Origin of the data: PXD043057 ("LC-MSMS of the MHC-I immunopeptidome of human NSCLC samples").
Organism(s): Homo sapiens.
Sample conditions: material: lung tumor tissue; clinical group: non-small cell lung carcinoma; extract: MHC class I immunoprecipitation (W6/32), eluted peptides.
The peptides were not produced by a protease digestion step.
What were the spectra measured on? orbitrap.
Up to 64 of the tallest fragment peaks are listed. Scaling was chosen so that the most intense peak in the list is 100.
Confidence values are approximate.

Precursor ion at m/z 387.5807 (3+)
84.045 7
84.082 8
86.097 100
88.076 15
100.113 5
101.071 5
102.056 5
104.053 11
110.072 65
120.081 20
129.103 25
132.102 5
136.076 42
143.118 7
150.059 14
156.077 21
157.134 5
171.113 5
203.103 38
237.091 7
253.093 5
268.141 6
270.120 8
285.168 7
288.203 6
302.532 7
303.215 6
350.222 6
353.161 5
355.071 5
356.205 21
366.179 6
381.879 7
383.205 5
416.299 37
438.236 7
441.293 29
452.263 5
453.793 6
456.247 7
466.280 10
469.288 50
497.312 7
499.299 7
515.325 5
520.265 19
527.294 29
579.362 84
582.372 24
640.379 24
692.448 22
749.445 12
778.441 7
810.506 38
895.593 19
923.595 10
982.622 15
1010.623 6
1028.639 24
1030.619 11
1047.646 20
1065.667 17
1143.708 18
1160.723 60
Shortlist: {"QRAILYKRL": "confident, 99%"}
Modified residues: none
Calculated mass: 1159.7190 Da
Explained intensity: 46%
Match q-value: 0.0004
Observed mass: 1159.720 Da
Stretches of unproven order: Q1-R2
Annotation: 86.10 (L/I immonium), 579.36 (y4), 1160.72 (precursor), 469.29 (b4), 136.08 (Y immonium), 416.30 (y3), 441.29 (a4), 582.37 (b5), 692.45 (y5), 356.21 (b3), 84.08 (K-NH3 immonium), 285.17 (b2), 84.05 (Q-NH3 immonium), 288.20 (y2), 268.14 (b2-NH3), 132.10 (y1), 515.33 (b8++), 452.26 (b4-NH3), 101.07 (a1)